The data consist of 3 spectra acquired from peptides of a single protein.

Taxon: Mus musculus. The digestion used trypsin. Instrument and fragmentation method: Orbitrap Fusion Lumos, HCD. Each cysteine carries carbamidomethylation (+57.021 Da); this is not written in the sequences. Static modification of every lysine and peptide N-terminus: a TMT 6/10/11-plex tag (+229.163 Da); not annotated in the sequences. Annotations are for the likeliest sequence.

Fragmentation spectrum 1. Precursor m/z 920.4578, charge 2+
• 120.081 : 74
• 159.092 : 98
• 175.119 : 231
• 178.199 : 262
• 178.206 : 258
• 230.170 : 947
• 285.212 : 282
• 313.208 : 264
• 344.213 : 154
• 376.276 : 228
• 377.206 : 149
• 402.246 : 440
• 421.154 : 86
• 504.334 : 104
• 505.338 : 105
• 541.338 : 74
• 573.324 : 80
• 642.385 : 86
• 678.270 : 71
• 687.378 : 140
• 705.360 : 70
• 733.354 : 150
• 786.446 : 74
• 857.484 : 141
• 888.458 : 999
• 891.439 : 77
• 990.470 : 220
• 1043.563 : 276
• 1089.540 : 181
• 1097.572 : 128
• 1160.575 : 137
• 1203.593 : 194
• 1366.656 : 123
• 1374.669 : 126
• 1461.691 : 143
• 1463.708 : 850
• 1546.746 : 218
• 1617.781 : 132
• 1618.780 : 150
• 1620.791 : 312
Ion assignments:
175.12	y1+
402.25	y3+
687.38	y6+
786.45	y7+
857.48	y8+
1043.56	y9+
1203.59	y10+
1366.66	y11+
1463.71	y12+
377.21	b1+
573.32	b3-CH4SO+
733.35	b4-CH4SO+
990.47	b6-CH4SO+
1089.54	b7-CH4SO+
1160.58	b8-CH4SO+
1374.67	b10-CH4SO+
888.46	p-CH4SO++
421.15	internal PYC
678.27	internal PYCWA
159.09	immonium W
230.17	cleaved tag
Candidate: M[Oxidation]PYCWAVAVDNLR
Posterior probability: 99%
Runners-up: none found

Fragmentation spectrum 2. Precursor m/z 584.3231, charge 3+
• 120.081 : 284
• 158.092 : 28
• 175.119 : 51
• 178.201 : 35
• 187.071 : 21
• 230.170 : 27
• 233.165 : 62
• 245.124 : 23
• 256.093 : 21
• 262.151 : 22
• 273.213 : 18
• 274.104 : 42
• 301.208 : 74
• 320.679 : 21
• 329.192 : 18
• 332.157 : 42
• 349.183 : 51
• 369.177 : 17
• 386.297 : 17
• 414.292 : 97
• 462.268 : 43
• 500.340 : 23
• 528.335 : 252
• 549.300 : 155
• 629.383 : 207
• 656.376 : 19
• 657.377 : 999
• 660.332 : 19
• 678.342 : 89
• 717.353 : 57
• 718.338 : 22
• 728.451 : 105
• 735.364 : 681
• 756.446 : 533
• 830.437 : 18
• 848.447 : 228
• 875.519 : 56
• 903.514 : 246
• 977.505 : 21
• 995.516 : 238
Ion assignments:
175.12	y1+
262.15	y2+
349.18	y3+
462.27	y4+
549.30	y5+
678.34	y6+
735.36	y7+
848.45	y8+
995.52	y9+
301.21	b1+
414.29	b2+
528.34	b3+
657.38	b4+
756.45	b5+
903.51	b6+
158.09	y1-NH3+
245.12	y2-NH3+
332.16	y3-NH3+
660.33	y6-H2O+
717.35	y7-H2O+
718.34	y7-NH3+
830.44	y8-H2O+
977.51	y9-H2O+
273.21	a1+
386.30	a2+
500.34	a3+
629.38	a4+
728.45	a5+
875.52	a6+
187.07	internal GE
256.09	internal GES-H2O
274.10	internal GES
120.08	immonium F
230.17	cleaved tag
Candidate: ALNEVFIGESLSSR
Posterior probability: 99%
Runners-up: none found

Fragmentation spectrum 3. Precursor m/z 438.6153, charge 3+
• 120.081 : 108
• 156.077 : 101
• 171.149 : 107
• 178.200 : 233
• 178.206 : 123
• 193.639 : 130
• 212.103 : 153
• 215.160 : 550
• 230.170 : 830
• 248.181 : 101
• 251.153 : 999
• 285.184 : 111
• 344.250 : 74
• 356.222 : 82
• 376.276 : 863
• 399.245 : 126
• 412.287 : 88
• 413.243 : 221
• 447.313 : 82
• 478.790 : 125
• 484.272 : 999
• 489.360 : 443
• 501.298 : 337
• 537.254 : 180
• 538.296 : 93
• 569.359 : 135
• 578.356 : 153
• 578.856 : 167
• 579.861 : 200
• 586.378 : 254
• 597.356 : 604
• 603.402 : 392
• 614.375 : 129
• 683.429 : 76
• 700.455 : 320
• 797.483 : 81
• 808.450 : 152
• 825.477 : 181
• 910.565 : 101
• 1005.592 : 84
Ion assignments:
376.28	y1+
489.36	y2+
603.40	y3+
700.46	y4+
193.64	b1++
501.30	b2+
251.15	b2++
356.22	b4++
825.48	b5+
413.24	b5++
683.43	y4-NH3+
484.27	b2-NH3+
597.36	b3-NH3+
808.45	b5-NH3+
797.48	a5+
212.10	internal PN
230.17	cleaved tag
Candidate: RDIPNLK
Posterior probability: 99%
Runners-up: none found

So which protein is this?
NAD kinase 2, mitochondrial (Nadk2, Q8C5H8).

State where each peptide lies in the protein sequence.
ALNEVFIGESLSSR (262-275), MPYCWAVAVDNLR (276-288), RDIPNLK (289-295).

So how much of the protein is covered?
34 of 452 residues, which is 8%.